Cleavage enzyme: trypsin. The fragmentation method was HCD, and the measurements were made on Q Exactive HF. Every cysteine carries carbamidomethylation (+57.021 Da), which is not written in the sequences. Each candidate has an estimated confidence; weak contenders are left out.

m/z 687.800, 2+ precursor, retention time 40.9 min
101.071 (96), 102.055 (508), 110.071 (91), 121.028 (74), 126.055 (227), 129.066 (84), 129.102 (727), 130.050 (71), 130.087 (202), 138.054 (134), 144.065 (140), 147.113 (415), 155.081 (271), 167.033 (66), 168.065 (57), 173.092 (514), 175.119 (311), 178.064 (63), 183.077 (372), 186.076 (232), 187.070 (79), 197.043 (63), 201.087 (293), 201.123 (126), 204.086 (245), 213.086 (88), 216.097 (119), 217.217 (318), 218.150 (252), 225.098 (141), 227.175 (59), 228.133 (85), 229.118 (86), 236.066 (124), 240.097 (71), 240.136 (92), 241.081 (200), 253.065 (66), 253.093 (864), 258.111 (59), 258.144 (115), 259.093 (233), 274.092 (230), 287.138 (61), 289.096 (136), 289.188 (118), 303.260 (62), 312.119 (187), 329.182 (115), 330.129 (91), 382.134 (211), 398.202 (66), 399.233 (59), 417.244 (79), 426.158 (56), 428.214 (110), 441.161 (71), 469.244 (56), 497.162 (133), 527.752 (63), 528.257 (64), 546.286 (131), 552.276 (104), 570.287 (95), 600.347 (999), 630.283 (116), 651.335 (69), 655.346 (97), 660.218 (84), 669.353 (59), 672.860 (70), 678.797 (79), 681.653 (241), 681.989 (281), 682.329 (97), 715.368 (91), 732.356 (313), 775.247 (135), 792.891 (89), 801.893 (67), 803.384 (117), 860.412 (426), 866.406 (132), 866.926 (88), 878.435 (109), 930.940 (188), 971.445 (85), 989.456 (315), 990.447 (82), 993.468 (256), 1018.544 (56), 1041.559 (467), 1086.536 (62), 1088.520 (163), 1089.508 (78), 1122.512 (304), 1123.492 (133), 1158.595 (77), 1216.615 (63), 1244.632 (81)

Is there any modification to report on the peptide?
Modifications to report: none.

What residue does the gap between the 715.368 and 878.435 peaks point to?
Observed 163.067, residue mass 163.063, matched to tyrosine (Y).

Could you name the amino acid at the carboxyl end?
Arginine, R.

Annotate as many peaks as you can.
{"101.07": "imm Q", "102.06": "imm E", "110.07": "imm H", "175.12": "y1", "225.10": "a2", "253.09": "b2", "329.18": "internal QTV", "382.13": "b3", "497.16": "b4", "600.35": "y5", "630.28": "y10²⁺", "660.22": "b5", "678.80": "precursor-H2O²⁺", "715.37": "y6", "775.25": "b6", "860.41": "y7-H2O", "878.44": "y7", "993.47": "y8", "1122.51": "y9"}

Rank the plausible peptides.
DHEDYDPQTVR (firm, 99%)
Further peaks fit a co-eluting peptide: EAEEEEKKVEGAGEEQAAK, 3+, precursor 687.66. Ions: y1 147.11, b2 201.09, y2 218.15, y3 289.19, b3 330.13, y4 417.24, y5 546.29, y7 732.36, y8 803.38, y10 989.46, y11 1088.52, y12 1216.62